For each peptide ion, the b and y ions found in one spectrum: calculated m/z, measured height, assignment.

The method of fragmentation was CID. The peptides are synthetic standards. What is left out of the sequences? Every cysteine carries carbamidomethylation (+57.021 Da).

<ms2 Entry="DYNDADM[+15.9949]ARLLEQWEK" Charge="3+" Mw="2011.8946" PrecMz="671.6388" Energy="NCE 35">
<mz>276.155 279.098 360.172 393.140 416.714 462.235 473.256 508.167 534.706 551.306 579.205 586.825 590.293 591.248 647.790 660.342 694.231 712.312 717.856 719.336 753.375 776.341 810.888 832.420 841.267 867.909 912.304 933.902 945.504 949.441 1068.405 1101.605 1181.489 1319.678 1423.616</mz>
<abundance>0.002 0.060 0.001 0.013 0.008 0.005 0.011 0.030 0.015 0.031 0.075 0.034 0.014 0.027 0.025 0.119 0.005 0.007 0.151 0.070 0.199 0.008 0.307 0.020 0.006 1.000 0.004 0.012 0.021 0.005 0.001 0.001 0.001 0.001 0.001</abundance>
<ion>"y2" "b2" "y5++" "b3" "y6++" "y3" "y7++" "b4" "b9++" "y8++" "b5" "y9++" "y4" "b10++" "b11++" "y10++" "b6" "b12++" "y11++" "y5" "y12++" "b13++" "y13++" "y6" "b7" "y14++" "b8" "b15++" "y7" "y15++" "b9" "y8" "b10" "y10" "b12"</ion>
</ms2>

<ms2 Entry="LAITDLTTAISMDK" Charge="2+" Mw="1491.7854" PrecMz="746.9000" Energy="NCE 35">
<mz>262.140 298.213 383.194 393.180 399.260 480.212 490.260 514.287 547.774 593.296 598.297 627.371 654.839 664.333 690.358 728.419 765.381 829.467 866.429 900.504 979.513 1013.588 1094.540 1100.620 1195.588 1231.660 1308.672 1346.687 1379.709</mz>
<abundance>0.056 0.073 0.027 0.113 0.084 1.000 0.009 0.193 0.003 0.318 0.030 0.263 0.375 0.296 0.020 0.422 0.544 0.106 0.836 0.265 0.417 0.548 0.477 0.083 0.799 0.024 0.229 0.054 0.024</abundance>
<ion>"y2" "b3" "y7++" "y3" "b4" "y4" "y9++" "b5" "y10++" "y5" "y11++" "b6" "y12++" "y6" "y13++" "b7" "y7" "b8" "y8" "b9" "y9" "b10" "y10" "b11" "y11" "b12" "y12" "b13" "y13"</ion>
</ms2>

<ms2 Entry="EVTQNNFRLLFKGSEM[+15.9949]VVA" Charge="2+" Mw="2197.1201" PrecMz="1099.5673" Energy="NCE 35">
<mz>330.166 435.227 458.225 492.247 551.786 564.270 572.267 605.331 608.328 651.302 683.382 686.310 708.323 745.909 774.420 813.937 817.936 833.379 836.418 870.959 882.457 934.988 955.975 983.487 985.512 989.480 1005.509 1035.046 1055.043 1102.564 1209.655 1215.648 1362.716 1365.756 1490.811 1512.824 1547.833 1626.867 1634.865 1740.910 1763.907 1868.969 1910.943 1970.016</mz>
<abundance>0.007 0.014 0.025 0.013 0.008 0.008 0.019 0.024 0.010 0.032 0.140 0.013 0.047 0.035 0.047 0.034 0.041 0.043 0.253 0.063 0.234 0.080 0.146 0.360 0.249 0.306 0.322 0.107 0.472 0.104 0.067 1.000 1.000 0.078 0.917 0.062 0.094 0.030 0.064 0.033 0.073 0.005 0.001 0.005</abundance>
<ion>"b3" "y4" "b4" "y9++" "b9++" "y5" "b5" "y11++" "b10++" "y6" "y12++" "b6" "y7" "b12++" "b13++" "y14++" "b14++" "b7" "y8" "y15++" "b15++" "y16++" "b16++" "y9" "y17++" "b8" "b17++" "y18++" "b18++" "b9" "y11" "b10" "b11" "y12" "b12" "y13" "b13" "y14" "b14" "y15" "b15" "y16" "b16" "y17"</ion>
</ms2>

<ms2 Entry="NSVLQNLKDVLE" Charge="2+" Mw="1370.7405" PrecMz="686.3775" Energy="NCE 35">
<mz>202.082 261.145 301.151 360.213 414.235 449.261 475.240 479.764 506.775 536.306 542.293 556.309 585.840 603.335 629.356 656.336 716.419 769.420 830.462 897.515 958.520 1012.542 1071.604 1111.611 1170.673 1224.695 1257.705</mz>
<abundance>0.008 0.313 0.127 0.013 0.071 0.005 0.035 0.011 0.239 0.010 0.706 0.637 0.051 0.222 0.042 0.045 0.058 0.157 0.126 0.066 0.118 0.140 0.170 1.000 0.030 0.130 0.003</abundance>
<ion>"b2" "y2" "b3" "y3" "b4" "b8++" "y4" "y8++" "b9++" "y9++" "b5" "b10++" "y10++" "y5" "y11++" "b6" "y6" "b7" "y7" "b8" "y8" "b9" "y9" "b10" "y10" "b11" "y11"</ion>
</ms2>

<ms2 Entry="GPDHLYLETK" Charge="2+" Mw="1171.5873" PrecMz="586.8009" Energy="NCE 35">
<mz>248.160 270.108 342.161 377.203 383.721 398.703 407.167 452.250 463.224 490.287 509.764 513.748 520.251 558.290 653.350 683.315 766.435 796.399 903.493 925.441 1018.520 1026.489</mz>
<abundance>0.445 0.043 0.001 0.064 0.006 0.001 0.083 0.442 0.025 0.158 0.118 0.018 0.293 0.086 0.446 0.184 0.390 0.201 0.219 1.000 0.100 0.183</abundance>
<ion>"y2" "b3" "b6++" "y3" "y6++" "b7++" "b4" "y7++" "b8++" "y4" "y8++" "b9++" "b5" "y9++" "y5" "b6" "y6" "b7" "y7" "b8" "y8" "b9"</ion>
</ms2>

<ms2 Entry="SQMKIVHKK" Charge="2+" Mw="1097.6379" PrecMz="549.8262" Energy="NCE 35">
<mz>216.098 238.120 256.171 275.208 344.197 347.138 376.761 412.267 442.281 475.233 476.773 506.310 511.335 588.317 624.419 687.386 752.514 824.445 883.555 952.540</mz>
<abundance>0.176 0.003 0.001 0.076 0.002 0.060 0.017 0.140 0.136 0.042 1.000 0.036 0.166 0.100 0.166 0.141 0.152 0.329 0.202 0.199</abundance>
<ion>"b2" "b4++" "y4++" "y2" "b6++" "b3" "y6++" "y3" "y7++" "b4" "b8++" "y8++" "y4" "b5" "y5" "b6" "y6" "b7" "y7" "b8"</ion>
</ms2>

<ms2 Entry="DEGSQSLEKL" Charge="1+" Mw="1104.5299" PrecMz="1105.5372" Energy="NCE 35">
<mz>389.130 389.239 502.324 517.189 589.356 604.221 717.305 717.414 804.446 846.348 861.468 974.443 990.510</mz>
<abundance>0.055 0.055 0.092 0.059 0.206 0.077 0.233 0.233 0.082 0.430 0.593 0.159 1.000</abundance>
<ion>"b4" "y3" "y4" "b5" "y5" "b6" "b7" "y6" "y7" "b8" "y8" "b9" "y9"</ion>
</ms2>

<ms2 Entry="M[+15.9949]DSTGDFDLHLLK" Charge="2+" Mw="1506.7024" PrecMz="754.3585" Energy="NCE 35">
<mz>260.197 263.070 350.102 373.281 443.263 451.149 500.777 508.171 510.340 529.287 568.222 579.811 623.198 623.327 623.424 624.764 680.841 681.306 738.451 770.266 885.293 885.519 998.377 1000.546 1057.568 1135.436 1158.615 1245.647 1248.520 1360.674 1361.604</mz>
<abundance>0.077 0.171 0.058 0.105 0.011 0.028 0.014 0.024 0.242 0.038 0.021 0.056 1.000 1.000 1.000 0.151 0.060 0.060 0.173 0.011 0.504 0.504 0.061 0.176 0.579 0.153 0.353 0.215 0.187 0.037 0.228</abundance>
<ion>"y2" "b2" "b3" "y3" "y7++" "b4" "y8++" "b5" "y4" "y9++" "b10++" "y10++" "b6" "y11++" "y5" "b11++" "y12++" "b12++" "y6" "b7" "b8" "y7" "b9" "y8" "y9" "b10" "y10" "y11" "b11" "y12" "b12"</ion>
</ms2>

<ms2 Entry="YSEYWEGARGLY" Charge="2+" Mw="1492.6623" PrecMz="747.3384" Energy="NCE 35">
<mz>251.103 295.165 352.187 380.145 476.238 508.288 543.209 557.769 571.749 579.325 600.259 622.291 636.346 656.801 665.807 729.288 765.389 858.330 915.352 951.468 986.389 1114.532 1142.490 1199.512 1243.574 1312.596 1330.606</mz>
<abundance>0.035 0.014 0.036 0.094 0.011 0.193 0.090 0.016 0.036 0.069 0.185 0.032 0.478 1.000 0.033 0.178 0.369 0.115 0.022 0.394 0.067 0.165 0.225 0.088 0.070 0.119 0.015</abundance>
<ion>"b2" "y2" "y3" "b3" "y8++" "y4" "b4" "y9++" "b9++" "y5" "b10++" "y10++" "y6" "b11++" "y11++" "b5" "y7" "b6" "b7" "y8" "b8" "y9" "b9" "b10" "y10" "b11" "y11"</ion>
</ms2>

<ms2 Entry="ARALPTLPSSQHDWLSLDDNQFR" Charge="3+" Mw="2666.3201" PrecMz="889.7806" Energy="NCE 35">
<mz>255.163 299.183 322.187 340.162 362.229 410.756 412.267 450.246 454.217 454.272 509.319 554.275 561.817 564.289 610.367 630.346 647.315 679.316 687.860 704.828 723.451 773.358 780.900 794.343 820.504 837.442 880.903 880.958 907.427 907.536 924.419 937.500 972.945 994.459 994.568 1029.487 1052.526 1080.011 1107.543 1109.548 1122.627 1128.538 1173.577 1185.080 1220.598 1247.111 1259.686 1293.622 1298.649 1374.712 1408.649 1545.708 1560.792 1673.767 1673.876 1760.799 1760.908 1847.831 1944.883</mz>
<abundance>0.001 0.014 0.014 0.001 0.004 0.003 0.118 0.022 0.007 0.007 0.019 0.004 0.007 0.289 0.061 0.182 0.005 0.465 0.810 0.007 0.528 0.244 0.583 0.292 0.053 0.738 0.173 0.173 0.242 0.242 0.021 0.029 0.361 1.000 1.000 0.043 0.287 0.010 0.403 0.106 0.244 0.135 0.077 0.019 0.047 0.022 0.023 0.298 0.001 0.032 0.178 0.047 0.006 0.005 0.005 0.001 0.001 0.003 0.003</abundance>
<ion>"b5++" "b3" "y2" "y5++" "b7++" "b8++" "b4" "y3" "y7++" "b9++" "b5" "y9++" "b11++" "y4" "b6" "b12++" "y10++" "y5" "b13++" "y11++" "b7" "y12++" "b14++" "y6" "b8" "b15++" "y14++" "b16++" "y7" "b9" "y15++" "b17++" "y16++" "y8" "b10" "y17++" "b19++" "y18++" "y9" "b20++" "b11" "y19++" "b21++" "y20++" "y21++" "b22++" "b12" "y10" "y22++" "b13" "y11" "y12" "b14" "y13" "b15" "y14" "b16" "y15" "y16"</ion>
</ms2>

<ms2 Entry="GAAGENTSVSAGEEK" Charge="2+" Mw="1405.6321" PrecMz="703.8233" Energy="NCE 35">
<mz>200.103 257.124 276.155 386.167 403.698 405.198 454.222 462.219 500.210 511.243 533.257 601.258 604.276 620.289 639.794 675.313 688.290 719.357 787.358 806.389 874.390 907.437 945.427 1002.449 1021.480 1131.491 1150.522 1207.544 1260.534 1278.581</mz>
<abundance>0.002 0.014 0.065 0.061 0.002 0.032 0.005 0.298 0.053 0.004 0.191 0.091 0.088 1.000 0.375 0.014 0.054 0.251 0.212 0.508 0.072 0.319 0.103 0.028 0.485 0.073 0.079 0.113 0.055 0.011</abundance>
<ion>"b3" "b4" "y2" "b5" "y8++" "y3" "y9++" "y4" "b6" "y10++" "y5" "b7" "y12++" "y6" "y13++" "y14++" "b8" "y7" "b9" "y8" "b10" "y9" "b11" "b12" "y10" "b13" "y11" "y12" "b14" "y13"</ion>
</ms2>